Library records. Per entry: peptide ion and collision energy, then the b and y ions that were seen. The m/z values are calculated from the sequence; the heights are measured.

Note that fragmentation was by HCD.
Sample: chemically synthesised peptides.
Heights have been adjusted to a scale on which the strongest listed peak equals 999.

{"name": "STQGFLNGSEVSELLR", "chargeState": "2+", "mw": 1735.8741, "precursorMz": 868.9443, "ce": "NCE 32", "x": [175.119,189.087,288.203,317.146,374.167,401.287,521.235,530.330,617.362,716.430,845.473,932.505,989.526,1103.569,1216.653,1363.722,1420.743], "I": [226,39,62,40,180,104,68,42,250,204,177,200,830,999,805,200,524], "ion": ["y1","b2","y2","b3","b4","y3","b5","y4","y5","y6","y7","y8","y9","y10","y11","y12","y13"]}

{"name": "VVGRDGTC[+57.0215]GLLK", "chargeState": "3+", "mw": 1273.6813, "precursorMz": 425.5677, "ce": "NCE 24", "x": [199.144,206.637,260.197,264.150,295.670,343.185,346.194,373.281,423.200,430.302,451.711,508.253,510.269,538.779,584.315,588.314,590.333,685.363,691.381,748.402,863.429,902.415,1015.499], "I": [58,1,14,1,3,1,1,2,1,11,3,2,4,999,1,623,14,3,1,4,3,4,3], "ion": ["b2","b4 2+","y2","b5 2+","y5 2+","b7 2+","y6 2+","y3","b8 2+","y4","b9 2+","b10 2+","y9 2+","y10 2+","b6","y11 2+","y5","b7","y6","y7","y8","b9","b10"]}

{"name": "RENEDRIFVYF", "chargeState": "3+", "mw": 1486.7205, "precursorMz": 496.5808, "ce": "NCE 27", "x": [166.086,286.151,329.150,400.686,457.228,529.237,530.762,580.296,644.263,661.828,1060.517,1159.585], "I": [483,4,107,28,26,21,250,881,19,999,4,5], "ion": ["y1","b2","y2","b6 2+","b7 2+","b4","b8 2+","b9 2+","b5","b10 2+","b8","b9"]}

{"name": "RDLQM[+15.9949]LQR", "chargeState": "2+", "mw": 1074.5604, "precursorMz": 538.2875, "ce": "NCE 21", "x": [175.119,272.135,385.219,451.232,804.440,901.456,919.467], "I": [999,849,222,259,606,512,371], "ion": ["y1","b2","b3","b7 2+","y6","b7","y7"]}

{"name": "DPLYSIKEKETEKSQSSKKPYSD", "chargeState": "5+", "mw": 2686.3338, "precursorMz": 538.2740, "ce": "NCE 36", "x": [134.045,213.087,221.077,326.171,456.227,481.193,563.772,609.288,627.820,667.004,692.341,704.699,733.709,737.383,788.064,807.386,871.434,911.447,935.955], "I": [999,443,882,166,147,773,377,291,403,513,199,185,678,274,409,287,185,340,292], "ion": ["y1","b2","y2","b3","y8 2+","y4","y10 2+","y5","y11 2+","y17 3+","y12 2+","y18 3+","y19 3+","y6","y20 3+","y14 2+","y15 2+","y8","y16 2+"]}

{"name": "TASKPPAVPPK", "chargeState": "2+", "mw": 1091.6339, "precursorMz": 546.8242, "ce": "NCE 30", "x": [147.113,173.092,244.166,260.124,341.218,353.218,388.219,417.266,425.245,460.782,485.272,496.300,608.377,653.362,705.429,752.430,833.524,849.483,920.556], "I": [128,150,238,46,999,129,29,24,26,47,18,54,54,28,688,422,20,28,108], "ion": ["y1","b2","y2","b3","y3","y7 2+","b4","y8 2+","b9 2+","y9 2+","b5","y10 2+","y6","b7","y7","b8","y8","b9","y9"]}

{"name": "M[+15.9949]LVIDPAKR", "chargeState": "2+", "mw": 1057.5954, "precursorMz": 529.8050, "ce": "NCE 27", "x": [175.119,261.127,293.669,303.214,350.211,360.195,399.745,456.287,471.304,473.279,586.331,588.306,699.415,798.483,911.567], "I": [131,634,7,12,26,801,198,49,859,56,403,102,999,826,75], "ion": ["y1","b2","y5 2+","y2","y6 2+","b3","y7 2+","y8 2+","y4","b4","y5","b5","y6","y7","y8"]}

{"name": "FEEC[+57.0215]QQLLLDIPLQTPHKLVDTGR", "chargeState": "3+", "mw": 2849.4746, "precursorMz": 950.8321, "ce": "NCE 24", "x": [175.119,277.118,333.188,406.161,660.367,731.412,787.954,788.462,845.468,902.010,935.393,958.552,1015.094,1048.477,1079.123,1461.817], "I": [242,390,372,288,151,844,513,657,999,709,542,778,522,179,323,259], "ion": ["y1","b2","y3","b3","y6","y13 2+","y14 2+","y7","y15 2+","y16 2+","b7","y17 2+","y18 2+","b8","y19 2+","y13"]}

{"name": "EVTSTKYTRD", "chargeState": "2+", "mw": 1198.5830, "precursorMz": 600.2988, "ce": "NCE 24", "x": [229.118,290.146,330.166,391.194,392.203,417.198,435.719,486.243,518.246,533.780,535.777,554.257,646.341,682.352,783.400,809.404,870.432,971.479], "I": [226,31,89,89,31,20,106,999,28,245,250,250,20,142,97,17,141,223], "ion": ["b2","y2","b3","y3","y6 2+","b4","y7 2+","y8 2+","b5","b9 2+","y9 2+","y4","b6","y5","y6","b7","y7","y8"]}

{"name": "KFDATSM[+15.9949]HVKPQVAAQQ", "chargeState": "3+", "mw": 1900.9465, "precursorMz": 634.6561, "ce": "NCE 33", "x": [147.076,275.135,276.171,282.145,346.172,391.198,417.209,462.235,467.708,516.278,517.242,563.282,581.290,629.816,644.336,650.314,670.343,693.845,720.867,741.389,743.380,756.385,778.898,797.350,813.899,814.417,869.484,878.446,934.409,1033.477,1161.572], "I": [999,147,103,11,40,140,23,48,135,19,106,43,48,28,19,36,17,141,35,29,167,52,224,72,29,301,47,124,79,128,50], "ion": ["y1","y2","b2","b5 2+","y3","b3","y4","b4","b8 2+","y5","b9 2+","b5","b10 2+","b11 2+","y6","b6","y12 2+","b12 2+","y13 2+","y7","b13 2+","y14 2+","b14 2+","b7","y15 2+","b15 2+","y8","b16 2+","b8","b9","b10"]}

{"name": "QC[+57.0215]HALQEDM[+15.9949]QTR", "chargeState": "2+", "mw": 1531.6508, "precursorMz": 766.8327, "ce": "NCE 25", "x": [175.119,426.155,497.193,551.261,610.277,622.788,666.288,702.803,738.335,795.330,923.389,1036.473,1107.510,1244.569], "I": [52,86,97,222,77,999,104,104,54,228,440,486,396,323], "ion": ["y1","b3","b4","y4","b5","y10 2+","y5","y11 2+","b6","y6","y7","y8","y9","y10"]}

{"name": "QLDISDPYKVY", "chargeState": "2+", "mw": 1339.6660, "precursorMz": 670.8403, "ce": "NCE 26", "x": [182.081,242.150,281.150,335.184,357.177,409.245,470.261,530.769,557.293,572.308,580.303,669.361,672.320,784.388,871.420,932.436,984.504,1060.531,1099.531,1159.599,1212.615], "I": [550,345,454,24,284,239,123,75,133,52,332,999,238,216,741,243,186,165,693,149,70], "ion": ["y1","b2","y2","y5 2+","b3","y3","b4","b9 2+","b5","y4","b10 2+","y5","b6","y6","y7","b8","y8","b9","y9","b10","y10"]}

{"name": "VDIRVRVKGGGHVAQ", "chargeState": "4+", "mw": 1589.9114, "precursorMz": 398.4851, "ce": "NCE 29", "x": [147.076,215.103,218.114,341.886,370.232,425.586,458.609,459.613,482.288,483.814,497.955,569.346,637.876,687.410,722.928], "I": [201,15,48,2,10,999,254,24,142,10,30,28,625,12,4], "ion": ["y1","b2","y2","b9 3+","b6 2+","b12 3+","b13 3+","y13 3+","b14 3+","b8 2+","y14 3+","b11 2+","b12 2+","b13 2+","b14 2+"]}

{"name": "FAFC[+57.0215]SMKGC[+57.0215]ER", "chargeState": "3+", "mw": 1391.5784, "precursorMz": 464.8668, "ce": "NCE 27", "x": [175.119,219.113,304.162,325.158,366.181,390.678,434.194,514.210,521.214,587.744,623.262,649.309,780.349,867.381,1027.412], "I": [39,146,5,15,5,10,90,311,158,999,793,81,47,139,37], "ion": ["y1","b2","y2","y5 2+","b3","y6 2+","y7 2+","y8 2+","y4","y9 2+","y10 2+","y5","y6","y7","y8"]}